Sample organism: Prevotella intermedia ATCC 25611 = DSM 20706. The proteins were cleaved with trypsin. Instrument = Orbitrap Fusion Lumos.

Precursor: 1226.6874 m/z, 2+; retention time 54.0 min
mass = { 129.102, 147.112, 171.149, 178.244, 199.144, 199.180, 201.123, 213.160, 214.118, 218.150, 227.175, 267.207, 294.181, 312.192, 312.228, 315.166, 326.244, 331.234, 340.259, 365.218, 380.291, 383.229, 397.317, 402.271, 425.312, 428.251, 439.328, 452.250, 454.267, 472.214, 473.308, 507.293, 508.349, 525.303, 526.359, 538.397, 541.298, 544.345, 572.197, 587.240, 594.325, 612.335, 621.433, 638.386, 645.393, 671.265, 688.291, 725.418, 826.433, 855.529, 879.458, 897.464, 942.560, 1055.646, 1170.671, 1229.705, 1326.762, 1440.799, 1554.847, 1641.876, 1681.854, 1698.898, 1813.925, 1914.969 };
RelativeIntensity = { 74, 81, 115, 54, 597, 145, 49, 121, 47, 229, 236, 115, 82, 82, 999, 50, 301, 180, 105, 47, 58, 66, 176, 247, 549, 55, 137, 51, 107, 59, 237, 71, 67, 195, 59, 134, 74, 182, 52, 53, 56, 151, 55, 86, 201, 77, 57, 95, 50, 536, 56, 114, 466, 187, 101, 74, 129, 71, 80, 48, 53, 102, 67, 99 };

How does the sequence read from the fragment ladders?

The 2+ precursor ion, m/z 1226.6874, has neutral mass 2451.360 Da.

y series, C-terminal residue first, counted from water plus a proton (19.018):
y1 147.112: +128.094 = K
y2 218.150: +71.038 = A
y3 331.234: +113.084 = L/I
y4 402.271: +71.037 = A
y5 473.308: +71.037 = A
y6 544.345: +71.037 = A
y7 645.393: +101.048 = T
y9 855.529: +210.136 = a gap consistent with L/I + P
y10 942.560: +87.031 = S
y11 1055.646: +113.086 = L/I
y12 1170.671: +115.025 = D
y? 1326.762: +156.091 = a gap consistent with R, or G + V
y? 1440.799: +114.037 = N
y? 1554.847: +114.048 = N
y? 1641.876: +87.029 = S
y? 1698.898: +57.022 = G
y? 1813.925: +115.027 = D
y? 1914.969: +101.044 = T
Mass difference, last y ion to MH+: 537.40 = an unread stretch

The b series goes from the N-terminus, and its starting value is a proton (1.007):
b2 199.144: +198.137 = a gap consistent with V + V
b3 312.228: +113.084 = L/I
b4 425.312: +113.084 = L/I
b5 538.397: +113.085 = L/I

That gives [gap 198.137]LLLTDGSNN[gap 156.091]DLS[gap 210.136]TAAALAK; these steps do not settle the rest. Any L could be I.

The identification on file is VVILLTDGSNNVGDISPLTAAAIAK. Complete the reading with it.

VV accounts for the 198.137 gap (calc. 198.137).
VG accounts for the 156.091 gap (calc. 156.090).
PL accounts for the 210.136 gap (calc. 210.137).
Calculated mass 2451.358 Da; observed 2451.360 Da.

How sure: near certain, 99%
Identified fragments:
147.112  y1
218.150  y2
331.234  y3
402.271  y4
473.308  y5
544.345  y6
645.393  y7
855.529  y9
942.560  y10
1055.646  y11
1170.671  y12
1326.762  y14
1440.799  y15
1554.847  y16
1641.876  y17
1698.898  y18
1813.925  y19
1914.969  y20
199.144  b2
312.228  b3
425.312  b4
538.397  b5
129.102  y1-H2O
201.123  y2-NH3
621.433  b6-H2O
171.149  a2
397.317  a4
199.180  internal IL-CO
213.160  internal VI
214.118  internal NV
227.175  internal IL
294.181  internal PLT-H2O
312.192  internal PLT
315.166  internal TAAA
326.244  internal VIL
340.259  internal ILL
383.229  internal PLTA
439.328  internal VILL
454.267  internal PLTAA
525.303  internal PLTAAA